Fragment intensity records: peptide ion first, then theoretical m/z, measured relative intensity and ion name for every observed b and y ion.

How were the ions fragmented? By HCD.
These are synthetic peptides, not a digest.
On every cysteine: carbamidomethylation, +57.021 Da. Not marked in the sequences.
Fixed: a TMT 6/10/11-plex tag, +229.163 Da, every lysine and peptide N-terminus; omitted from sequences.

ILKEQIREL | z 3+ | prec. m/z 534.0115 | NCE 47
471.823   100 (b4++)
535.852   86 (b5++)
343.254   75 (b1)
407.302   68 (b3++)
456.338   36 (b2)
629.390   28 (y8++)
658.388   25 (y5)
417.246   21 (y3)
592.394   20 (b6++)
572.848   17 (y7++)
132.102   15 (y1)
530.330   14 (y4)
787.431   10 (y6)
261.145   2 (y2)

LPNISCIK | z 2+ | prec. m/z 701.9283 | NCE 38
343.254   100 (b1)
1060.602   62 (y7)
376.276   42 (y1)
736.422   35 (y4)
649.390   20 (y3)
489.360   18 (y2)
530.805   17 (y7++)
554.350   13 (b3)
849.507   11 (y5)
963.549   7 (y6)
667.434   6 (b4)
754.466   4 (b5)
914.497   4 (b6)
440.307   2 (b2)
1027.581   2 (b7)

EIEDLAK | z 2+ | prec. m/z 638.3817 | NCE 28
560.397   100 (y3)
716.366   97 (b4)
359.213   58 (b1)
376.276   38 (y1)
675.424   32 (y4)
601.339   30 (b3)
917.551   30 (y6)
472.297   29 (b2)
804.466   28 (y5)
447.313   26 (y2)
829.450   17 (b5)
900.488   17 (b6)